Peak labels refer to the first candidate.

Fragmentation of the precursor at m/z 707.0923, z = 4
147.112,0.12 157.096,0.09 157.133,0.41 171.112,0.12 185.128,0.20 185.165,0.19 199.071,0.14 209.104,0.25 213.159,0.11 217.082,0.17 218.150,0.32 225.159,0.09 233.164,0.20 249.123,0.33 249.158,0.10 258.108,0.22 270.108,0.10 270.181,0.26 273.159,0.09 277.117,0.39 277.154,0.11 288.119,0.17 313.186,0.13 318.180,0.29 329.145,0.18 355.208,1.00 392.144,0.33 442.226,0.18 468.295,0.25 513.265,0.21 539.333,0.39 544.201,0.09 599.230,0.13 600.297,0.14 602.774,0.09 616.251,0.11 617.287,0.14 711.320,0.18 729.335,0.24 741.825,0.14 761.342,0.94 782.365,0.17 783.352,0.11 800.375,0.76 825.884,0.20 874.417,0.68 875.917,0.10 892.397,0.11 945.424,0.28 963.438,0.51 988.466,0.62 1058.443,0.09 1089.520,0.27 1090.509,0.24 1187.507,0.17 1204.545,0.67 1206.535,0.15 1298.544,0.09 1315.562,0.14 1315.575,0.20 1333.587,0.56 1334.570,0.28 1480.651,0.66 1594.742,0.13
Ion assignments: 147.112 -> y1 +K, 1089.520 -> y10, 1204.545 -> y11 +D, 602.774 -> y11²⁺, 171.112 -> b2 +LG, 800.375 -> b7, 963.438 -> b8 +Y, 1187.507 -> y11-NH3, 782.365 -> b7-H2O, 783.352 -> b7-NH3, 945.424 -> b8-H2O, 1206.535 -> b10-NH3
Possible identities:
* LGGTK[Succinyl]QDYLM[Oxidation]LATLDENEEVIDGGK 35%
Neutral mass: 2824.340 Da

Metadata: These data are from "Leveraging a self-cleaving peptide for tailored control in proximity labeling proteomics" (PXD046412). Organism(s): Homo sapiens. Experimental condition: material: cells; extract: streptavidin pull-down of biotinylated proteins. Protease for the digest: trypsin. The spectra were recorded on Q Exactive HF. Fragment peaks have been charge-reduced to 1+ wherever their charge could be determined.